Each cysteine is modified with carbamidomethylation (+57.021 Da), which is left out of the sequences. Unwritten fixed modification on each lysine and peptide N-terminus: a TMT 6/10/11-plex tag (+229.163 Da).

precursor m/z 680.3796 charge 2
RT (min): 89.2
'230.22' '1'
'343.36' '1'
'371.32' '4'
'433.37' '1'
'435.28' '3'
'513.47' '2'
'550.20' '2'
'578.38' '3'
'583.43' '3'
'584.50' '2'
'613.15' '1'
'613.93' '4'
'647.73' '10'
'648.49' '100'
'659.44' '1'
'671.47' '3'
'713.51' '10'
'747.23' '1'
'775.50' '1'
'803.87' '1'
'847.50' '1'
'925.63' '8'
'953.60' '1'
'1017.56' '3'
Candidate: LGLAEPDM(+15.99)LR
P(correct): 0.99
Modified residues: oxidation on M8
Elemental formula: C56[13C]4H103N14[15N]O18S
Share of listed intensity explained: 19%
Source protein: Origin recognition complex subunit 6 (ORC6, Q9Y5N6)
Location: 13-22
Observed mass: 1358.745 Da
Order taken from the database: G2-L3, A4-E5, M8-R10
Fragment annotation: y3 +M(+15.99)LR = 435.28, y4 +D = 550.20, y9 = 1017.56, b1 +L = 343.36, b3 +GL = 513.47, b5 +AE = 713.51, b7 +PD = 925.63, precursor-H2O++ = 671.47

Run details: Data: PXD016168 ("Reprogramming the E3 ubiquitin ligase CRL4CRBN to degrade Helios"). The material is from Homo sapiens. Experimental condition: run type: fraction series; strain: Jurkat; material: cells; health: T-cell acute lymphoblastic leukemia cell line; time: 4 hours; tmt channels: vehicle (DMSO) x3, ALV1 1 µM, ALV2 1 µM; fraction: 12. Proteins were proteolysed with trypsin. Acquired on Orbitrap Fusion Lumos with CID. Fragment m/z values are accurate only to about 0.5.